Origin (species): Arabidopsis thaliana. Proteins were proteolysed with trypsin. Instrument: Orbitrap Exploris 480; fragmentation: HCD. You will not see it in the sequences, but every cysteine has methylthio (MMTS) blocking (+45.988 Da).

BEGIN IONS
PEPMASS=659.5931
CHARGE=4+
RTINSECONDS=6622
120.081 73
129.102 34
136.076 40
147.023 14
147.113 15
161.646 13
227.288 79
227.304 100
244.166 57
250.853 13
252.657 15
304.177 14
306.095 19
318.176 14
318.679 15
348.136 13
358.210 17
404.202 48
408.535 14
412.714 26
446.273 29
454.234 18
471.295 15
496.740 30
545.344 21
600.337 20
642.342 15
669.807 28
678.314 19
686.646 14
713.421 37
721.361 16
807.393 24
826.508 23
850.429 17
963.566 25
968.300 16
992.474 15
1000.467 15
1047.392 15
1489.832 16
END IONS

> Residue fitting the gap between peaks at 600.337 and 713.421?
They sit 113.084 apart, and that matches leucine or isoleucine (L/I) (residue mass 113.084).

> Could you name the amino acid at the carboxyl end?
Lysine (K)

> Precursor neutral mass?
Mass (neutral) 2634.343 Da, computed as (m/z − 1.00728) × 4.

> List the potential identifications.
HRLPMGDQGFTDFVAHLLEINPK
How sure: 0.99
Other possibilities: none

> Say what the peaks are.
120.081 immonium F
129.102 y1-H2O+
147.113 y1+
244.166 y2+
252.657 b4++
318.176 b5++
358.210 y3+
404.202 b7++
454.234 internal EINP
471.295 y4+
496.740 b9++
600.337 y5+
669.807 b12-NH3++
678.314 b12++
713.421 y6+
807.393 b7+
826.508 y7+
963.566 y8+
992.474 b9+

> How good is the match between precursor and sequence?
The m/z calculates to 659.5917, so the error is +2.1 ppm.

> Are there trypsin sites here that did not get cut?
The number of missed sites is 1: after R2.

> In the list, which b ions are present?
b4, b5, b7, b9 and b12.